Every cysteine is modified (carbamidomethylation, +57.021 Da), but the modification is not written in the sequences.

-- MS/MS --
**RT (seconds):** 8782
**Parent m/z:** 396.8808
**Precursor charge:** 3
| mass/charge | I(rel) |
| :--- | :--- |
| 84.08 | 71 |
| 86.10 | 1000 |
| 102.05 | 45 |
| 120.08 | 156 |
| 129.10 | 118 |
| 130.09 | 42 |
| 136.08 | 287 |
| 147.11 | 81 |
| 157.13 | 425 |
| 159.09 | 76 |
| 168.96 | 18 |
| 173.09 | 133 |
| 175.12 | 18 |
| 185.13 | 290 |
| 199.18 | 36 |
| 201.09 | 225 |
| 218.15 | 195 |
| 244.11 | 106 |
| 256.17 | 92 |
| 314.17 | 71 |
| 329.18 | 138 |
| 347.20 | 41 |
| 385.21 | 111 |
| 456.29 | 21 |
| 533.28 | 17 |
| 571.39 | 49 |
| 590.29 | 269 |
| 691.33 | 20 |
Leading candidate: ALAELTGWEAK (99%)
PTMs: none
Formula: C54H85N13O17
Calculated monoisotopic mass: 1187.6186 Da
Precursor error: +1.6 ppm
Bonds covered: 9 of 10
Residues whose order the peaks leave open: A1-L2
Fragment assignments:
147.11,y1
218.15,y2
347.20,y3
533.28,y4
590.29,y5
691.33,y6
185.13,b2
256.17,b3
385.21,b4
129.10,y1-H2O
130.09,y1-NH3
329.18,y3-H2O
157.13,a2
173.09,internal AE-CO
201.09,internal AE
244.11,internal GW
314.17,internal LAE
84.08,Imm-K-NH3
86.10,Imm-L/I
102.05,Imm-E
159.09,Imm-W

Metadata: Material from Pseudomonas putida KT2440 was analysed. Recorded for this sample: strain: PaW85 (KT2440 isogenic); material: whole cells; genotype: truA deletion; medium: M9 glucose + casamino acids; time: mid-log phase. Proteins were cut into peptides with trypsin. Which instrument? LTQ Orbitrap XL.